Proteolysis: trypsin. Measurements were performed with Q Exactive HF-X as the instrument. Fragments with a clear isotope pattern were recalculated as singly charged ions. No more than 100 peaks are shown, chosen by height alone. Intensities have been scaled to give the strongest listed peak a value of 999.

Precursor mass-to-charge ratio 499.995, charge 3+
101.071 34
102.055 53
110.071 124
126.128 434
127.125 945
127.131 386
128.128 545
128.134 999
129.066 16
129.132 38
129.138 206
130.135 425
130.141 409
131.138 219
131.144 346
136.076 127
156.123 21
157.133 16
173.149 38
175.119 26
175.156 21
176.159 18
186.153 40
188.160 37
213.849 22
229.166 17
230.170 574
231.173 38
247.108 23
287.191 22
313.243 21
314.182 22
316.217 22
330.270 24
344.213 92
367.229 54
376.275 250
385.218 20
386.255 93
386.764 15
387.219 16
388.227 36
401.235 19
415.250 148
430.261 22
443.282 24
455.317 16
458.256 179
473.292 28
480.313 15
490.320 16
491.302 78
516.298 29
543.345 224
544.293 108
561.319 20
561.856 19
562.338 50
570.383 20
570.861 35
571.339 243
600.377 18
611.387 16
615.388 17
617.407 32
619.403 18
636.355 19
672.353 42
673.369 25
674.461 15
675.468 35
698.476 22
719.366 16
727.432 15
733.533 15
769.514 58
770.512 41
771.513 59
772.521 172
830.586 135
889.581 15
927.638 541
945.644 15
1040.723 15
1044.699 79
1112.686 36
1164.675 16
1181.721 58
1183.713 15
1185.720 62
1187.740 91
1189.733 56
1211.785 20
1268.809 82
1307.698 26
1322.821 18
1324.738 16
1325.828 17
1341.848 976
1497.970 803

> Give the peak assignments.
reporter (126.13), reporter (127.13), reporter (127.13), reporter (128.13), reporter (128.13), reporter (129.13), reporter (129.14), reporter (130.14), reporter (130.14), reporter (131.14), reporter (131.14), whole tag (230.17), whole tag iso1 (231.17), b1 (287.19), a2 (316.22), b2 (344.21), y1 (376.28), b3 (401.24), a4 (430.26), b4 (458.26), a5 (543.35), b8^2 (561.86), b5 (571.34), y2 (733.53), y3 (830.59), y4 (927.64), y5 (1040.72), y8 (1211.79), prec (1497.97)

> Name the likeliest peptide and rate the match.
[+229.1629]-GGGGLPPK[+229.1629]K[+229.1629], very strong